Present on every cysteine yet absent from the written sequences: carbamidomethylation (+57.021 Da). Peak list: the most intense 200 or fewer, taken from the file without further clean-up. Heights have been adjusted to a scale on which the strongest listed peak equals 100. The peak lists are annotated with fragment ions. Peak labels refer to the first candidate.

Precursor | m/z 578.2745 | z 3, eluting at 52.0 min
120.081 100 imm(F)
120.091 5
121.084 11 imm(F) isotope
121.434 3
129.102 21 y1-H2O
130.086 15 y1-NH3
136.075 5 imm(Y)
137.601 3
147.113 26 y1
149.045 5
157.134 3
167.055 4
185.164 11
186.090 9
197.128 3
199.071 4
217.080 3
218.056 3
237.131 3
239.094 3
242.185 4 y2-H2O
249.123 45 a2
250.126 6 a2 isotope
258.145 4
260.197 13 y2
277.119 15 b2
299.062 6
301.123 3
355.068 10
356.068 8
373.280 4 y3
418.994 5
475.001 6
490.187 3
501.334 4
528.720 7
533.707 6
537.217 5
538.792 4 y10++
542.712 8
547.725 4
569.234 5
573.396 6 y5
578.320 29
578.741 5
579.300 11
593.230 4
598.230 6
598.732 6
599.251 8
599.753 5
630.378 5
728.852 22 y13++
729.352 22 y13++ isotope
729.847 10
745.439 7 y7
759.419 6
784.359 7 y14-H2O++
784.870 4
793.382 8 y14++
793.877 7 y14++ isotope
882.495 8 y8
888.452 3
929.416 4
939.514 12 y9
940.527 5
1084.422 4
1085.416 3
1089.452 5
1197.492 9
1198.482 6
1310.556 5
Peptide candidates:
1. FEGCYHGHGDSLLIK 99%
Modified residues: only the fixed ones; Molecular formula: C77H113N21O23S; Intensity explained: 56%; Backbone bonds with an ion: 10 of 14; Source protein: Glutamate-1-semialdehyde 2,1-aminomutase (hemL, A0ABM5LZJ0); Protein's organism: Bacillus atrophaeus; Neutral mass: 1731.802 Da; Order taken from the database: G3-Y5, G9-D10, S11-L12

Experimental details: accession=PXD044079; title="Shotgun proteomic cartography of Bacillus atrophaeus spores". The sample was sourced from Bacillus atrophaeus ATCC 9372. Sample conditions: strain: ATCC 9372; material: spores; extract: SDS-PAGE single band, trypsin digest. The protease used was trypsin. Recorded on Q Exactive HF.